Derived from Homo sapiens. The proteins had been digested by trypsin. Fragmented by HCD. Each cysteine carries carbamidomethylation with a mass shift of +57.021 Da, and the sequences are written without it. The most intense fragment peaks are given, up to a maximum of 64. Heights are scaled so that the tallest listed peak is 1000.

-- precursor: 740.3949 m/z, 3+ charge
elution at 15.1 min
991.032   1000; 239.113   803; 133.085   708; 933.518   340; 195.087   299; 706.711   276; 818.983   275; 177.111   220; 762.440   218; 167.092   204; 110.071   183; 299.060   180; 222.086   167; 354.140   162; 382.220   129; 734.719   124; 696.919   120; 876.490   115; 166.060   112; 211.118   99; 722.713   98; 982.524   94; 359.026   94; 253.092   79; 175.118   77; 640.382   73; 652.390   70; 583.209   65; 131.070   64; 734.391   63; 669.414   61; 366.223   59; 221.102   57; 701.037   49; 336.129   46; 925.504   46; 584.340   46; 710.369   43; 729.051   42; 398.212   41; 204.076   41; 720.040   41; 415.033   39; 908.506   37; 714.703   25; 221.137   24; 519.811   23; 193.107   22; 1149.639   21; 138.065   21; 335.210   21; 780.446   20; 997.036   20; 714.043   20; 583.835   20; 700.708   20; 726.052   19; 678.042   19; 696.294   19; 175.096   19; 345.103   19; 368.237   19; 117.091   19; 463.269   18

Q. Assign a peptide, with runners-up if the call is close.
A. THDNDLMLLQLQQPARIGR
Estimated confidence: very strong
Close rivals: -

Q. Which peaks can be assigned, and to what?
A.
mz,ion
110.071,imm(H)
175.118,y1
211.118,a2
221.102,b2-H2O
239.113,b2
253.092,internal-HD
335.210,y6(2+)
336.129,b3-H2O
345.103,internal-DND
354.140,b3
463.269,y8(2+)
519.811,y9(2+)
583.209,b5
583.835,y10(2+)
640.382,y11(2+)
652.390,y6-NH3
669.414,y6
696.294,b6
696.919,y12(2+)
706.711,y18(3+)
734.391,precursor-H2O(3+)
734.719,precursor-NH3(3+)
762.440,y13(2+)
780.446,y7-NH3
818.983,y14(2+)
876.490,y15(2+)
908.506,y8-NH3
933.518,y16(2+)
982.524,y17-NH3(2+)
991.032,y17(2+)
1149.639,y10-NH3